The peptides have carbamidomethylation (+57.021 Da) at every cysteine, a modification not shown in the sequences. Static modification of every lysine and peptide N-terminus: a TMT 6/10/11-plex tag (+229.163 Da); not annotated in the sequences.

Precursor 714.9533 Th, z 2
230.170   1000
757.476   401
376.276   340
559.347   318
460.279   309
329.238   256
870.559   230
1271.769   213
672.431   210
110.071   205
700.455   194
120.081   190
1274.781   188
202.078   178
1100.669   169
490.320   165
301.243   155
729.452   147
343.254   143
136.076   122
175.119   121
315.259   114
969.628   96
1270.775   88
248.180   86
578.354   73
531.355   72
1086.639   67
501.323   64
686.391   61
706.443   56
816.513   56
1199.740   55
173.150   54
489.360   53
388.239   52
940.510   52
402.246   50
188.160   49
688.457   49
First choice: VMVLGPLNK (99%)
PTMs: only the fixed ones | Backbone bonds with an ion: 7 of 8 | Observed mass: 1427.892 Da | Cleavage: one end was not made by the enzyme
Identified fragments: 376.28 y1; 490.32 y2; 700.46 y4; 757.48 y5; 870.56 y6; 969.63 y7; 1100.67 y8; 329.24 b1; 460.28 b2; 559.35 b3; 672.43 b4; 729.45 b5; 301.24 a1; 531.36 a3; 706.44 precursor-NH3++; 230.17 whole tag

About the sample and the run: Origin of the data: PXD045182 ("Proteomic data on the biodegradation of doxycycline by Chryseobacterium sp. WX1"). The sample material stems from Chryseobacterium sp. P567. Sample conditions: strain: WX1; material: cells; time: 24 h; medium: doxycycline degradation medium. Cleaved with trypsin. For these measurements the instrument was Orbitrap Exploris 480 and fragmentation was done by HCD.